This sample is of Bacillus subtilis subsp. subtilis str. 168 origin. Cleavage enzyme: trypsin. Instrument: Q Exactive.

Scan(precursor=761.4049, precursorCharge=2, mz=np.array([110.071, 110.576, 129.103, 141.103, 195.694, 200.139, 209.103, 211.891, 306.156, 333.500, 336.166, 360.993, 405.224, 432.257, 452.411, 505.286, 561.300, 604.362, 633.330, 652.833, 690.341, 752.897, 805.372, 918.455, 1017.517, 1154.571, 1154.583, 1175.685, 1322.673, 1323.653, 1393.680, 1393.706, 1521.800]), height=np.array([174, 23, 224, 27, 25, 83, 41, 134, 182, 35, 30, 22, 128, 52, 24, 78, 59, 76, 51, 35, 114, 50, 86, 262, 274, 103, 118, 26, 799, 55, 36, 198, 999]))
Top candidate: KAPAHVIDEEREK, firm
Modified residues: none; Chemical formula: C65H108N20O22; Calculated mass: 1520.7947 Da; Mass error: +0.4 ppm; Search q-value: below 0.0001; Precursor neutral mass: 1520.795 Da; Order taken from the database: P3-A4, R11-K13
Matched peaks:
ion	m/z
immonium H	110.071
y1-H2O	129.103
b2	200.139
AH internal	209.103
PAH internal	306.156
PAHV internal	405.224
y3	432.257
b5	505.286
y4	561.300
b6	604.362
y11-H2O++	652.833
y5	690.341
precursor-NH3++	752.897
y6	805.372
y7	918.455
y8	1017.517
y9	1154.583
y11	1322.673
y12	1393.706
precursor	1521.800